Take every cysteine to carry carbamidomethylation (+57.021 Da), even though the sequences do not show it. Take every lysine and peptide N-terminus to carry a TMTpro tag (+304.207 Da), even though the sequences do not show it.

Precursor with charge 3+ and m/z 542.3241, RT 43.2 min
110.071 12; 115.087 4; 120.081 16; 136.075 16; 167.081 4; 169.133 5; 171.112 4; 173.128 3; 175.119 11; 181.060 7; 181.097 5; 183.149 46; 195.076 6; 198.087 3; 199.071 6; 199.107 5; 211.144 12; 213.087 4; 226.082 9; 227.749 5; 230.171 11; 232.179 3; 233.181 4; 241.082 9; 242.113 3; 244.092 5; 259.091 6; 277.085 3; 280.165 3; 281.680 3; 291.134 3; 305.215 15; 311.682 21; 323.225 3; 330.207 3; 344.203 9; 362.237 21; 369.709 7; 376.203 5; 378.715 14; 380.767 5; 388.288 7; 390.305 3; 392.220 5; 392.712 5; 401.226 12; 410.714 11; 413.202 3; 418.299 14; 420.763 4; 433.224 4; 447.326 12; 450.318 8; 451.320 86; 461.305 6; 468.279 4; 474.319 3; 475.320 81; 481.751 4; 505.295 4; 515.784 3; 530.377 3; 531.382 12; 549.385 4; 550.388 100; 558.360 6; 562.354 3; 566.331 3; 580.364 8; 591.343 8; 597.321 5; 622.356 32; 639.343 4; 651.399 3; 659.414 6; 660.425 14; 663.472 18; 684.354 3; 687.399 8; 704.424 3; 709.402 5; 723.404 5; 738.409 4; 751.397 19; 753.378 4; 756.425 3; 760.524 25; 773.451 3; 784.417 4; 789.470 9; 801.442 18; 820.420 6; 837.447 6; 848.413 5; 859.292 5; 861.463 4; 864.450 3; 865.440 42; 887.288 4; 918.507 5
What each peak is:
451.320,y1
550.388,y2
663.472,y3
760.524,y4
380.767,y4++
362.237,b1
475.320,b2
622.356,b3
751.397,b4
865.440,b5
558.360,b3-CH4SO
687.399,b4-CH4SO
801.442,b5-CH4SO
848.413,b5-NH3
447.326,a2
723.404,a4
837.447,a5
183.149,int(PI-CO)
211.144,int(PI)
226.082,int(EN-H2O)
244.092,int(EN)
277.085,int(M(ox)E)
305.215,tag ion
Ranked matches:
#1 GIM(ox)ENPIVK - 99%
Elemental formula: C60[13C]14H127N13[15N]4O20S | Calculated monoisotopic mass: 1623.9515 Da | Precursor mass error: -0.6 ppm | Share of listed intensity explained: 56% | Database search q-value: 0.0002 | Protein match: Protein PALS2 (PALS2, Q9NZW5)

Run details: Sample organism: Homo sapiens. Sample details: material: cells. The sample was digested using trypsin. The method of fragmentation was HCD.